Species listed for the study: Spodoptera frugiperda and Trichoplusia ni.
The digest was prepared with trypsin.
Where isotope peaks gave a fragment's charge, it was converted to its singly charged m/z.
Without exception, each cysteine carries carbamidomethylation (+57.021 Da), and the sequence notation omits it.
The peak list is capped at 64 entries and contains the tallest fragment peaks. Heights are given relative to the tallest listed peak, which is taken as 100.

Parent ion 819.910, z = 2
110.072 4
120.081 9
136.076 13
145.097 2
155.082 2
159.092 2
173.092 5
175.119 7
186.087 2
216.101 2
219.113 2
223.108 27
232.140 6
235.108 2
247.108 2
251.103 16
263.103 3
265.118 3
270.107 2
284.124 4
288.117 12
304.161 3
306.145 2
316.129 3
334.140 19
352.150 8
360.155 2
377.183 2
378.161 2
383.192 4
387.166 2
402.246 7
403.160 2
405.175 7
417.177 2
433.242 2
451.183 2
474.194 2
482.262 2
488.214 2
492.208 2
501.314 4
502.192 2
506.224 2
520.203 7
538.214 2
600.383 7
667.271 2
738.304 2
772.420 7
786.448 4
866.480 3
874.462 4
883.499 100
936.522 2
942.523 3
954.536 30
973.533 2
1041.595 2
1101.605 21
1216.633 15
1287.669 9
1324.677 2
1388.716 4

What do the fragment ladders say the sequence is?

From precursor m/z 819.910 and charge 2+, the neutral mass comes to 1637.805 Da.

Series: y; read from: C-terminus; start: water plus a proton (19.018):
y1 175.119: +156.101 = R
y2 232.140: +57.021 = G
y4 402.246: +170.106 = a gap that fits A + V, or G + L/I (order open)
y5 501.314: +99.068 = V
y6 600.383: +99.069 = V
y(n) 786.448: +186.065 = a gap that fits W, or A + D, or E + G (order open)
y(n) 883.499: +97.051 = P
y(n) 954.536: +71.037 = A
y(n) 1101.605: +147.069 = F
y(n) 1216.633: +115.028 = D
y(n) 1287.669: +71.036 = A
y(n) 1388.716: +101.047 = T
From the final y ion to the full peptide (MH+): 250.10 = a gap that fits S + Y (order open)

Start at 1.007 (a proton) and follow the b series from the N-terminus:
b2 251.103: +250.096 = a gap that fits S + Y (order open)
b3 352.150: +101.047 = T
b(n) 538.214: +186.064 = a gap that fits W, or A + D, or E + G (order open)

These singly charged ions give only part of the sequence: <gap 250.096>TADFAP<gap 186.065>VV<gap 170.106>GR.

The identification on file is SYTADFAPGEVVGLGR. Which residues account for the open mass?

250.096: SY, 250.095 by calculation
186.065: GE, 186.064 by calculation
170.106: GL, 170.106 by calculation
Total: 1637.805 Da calculated, 1637.805 Da from the precursor.

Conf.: almost certain
Assigned peaks: 175.119 -> y1, 232.140 -> y2, 402.246 -> y4, 501.314 -> y5, 600.383 -> y6, 786.448 -> y8, 883.499 -> y9, 954.536 -> y10, 1101.605 -> y11, 1216.633 -> y12, 1287.669 -> y13, 1388.716 -> y14, 251.103 -> b2, 352.150 -> b3, 538.214 -> b5, 866.480 -> y9-NH3, 936.522 -> y10-H2O, 334.140 -> b3-H2O, 405.175 -> b4-H2O, 520.203 -> b5-H2O, 667.271 -> b6-H2O, 738.304 -> b7-H2O, 223.108 -> a2, 145.097 -> int(TA-CO), 155.082 -> int(PG), 173.092 -> int(TA), 219.113 -> int(FA), 235.108 -> int(DF-CO), 247.108 -> int(YT-H2O), 263.103 -> int(DF), 265.118 -> int(YT), 270.107 -> int(TAD-H2O), 284.124 -> int(PGE), 288.117 -> int(TAD), 383.192 -> int(PGEV), 451.183 -> int(YTAD), 482.262 -> int(PGEVV), 120.081 -> Imm-F, 136.076 -> Imm-Y